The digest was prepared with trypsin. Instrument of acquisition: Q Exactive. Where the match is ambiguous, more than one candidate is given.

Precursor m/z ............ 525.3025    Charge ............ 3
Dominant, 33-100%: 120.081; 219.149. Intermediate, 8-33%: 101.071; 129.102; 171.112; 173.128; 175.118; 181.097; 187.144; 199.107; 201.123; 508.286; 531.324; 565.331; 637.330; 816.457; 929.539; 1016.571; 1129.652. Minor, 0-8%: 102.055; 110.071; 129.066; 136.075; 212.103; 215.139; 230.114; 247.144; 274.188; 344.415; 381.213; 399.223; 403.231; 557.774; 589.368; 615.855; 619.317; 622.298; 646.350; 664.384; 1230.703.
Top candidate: VFPTLSLGLDKEVR 99%
Modified residues: none
Molecular formula: C72H120N18O21
Calculated monoisotopic mass: 1572.8875 Da
Intensity explained: 79%
Protein: DNA polymerase (2, P03680)
Protein positions: 210-223
Order not fixed by the main ion series: V1-F2, G8-L9
Identified fragments: 102.055 immonium E, 120.081 immonium F, 171.112 LG internal, 173.128 LS-CO internal, 175.118 y(1), 181.097 PT-H2O internal, 187.144 TL-CO internal, 199.107 PT internal, 201.123 LS internal, 215.139 TL internal, 219.149 a(2), 247.144 b(2), 274.188 y(2), 399.223 PTLS internal, 403.231 y(3), 531.324 y(4), 565.331 y(10) 2+, 615.855 y(11) 2+, 646.350 y(5), 664.384 y(12) 2+, 816.457 y(7), 929.539 y(8), 1016.571 y(9), 1129.652 y(10), 1230.703 y(11)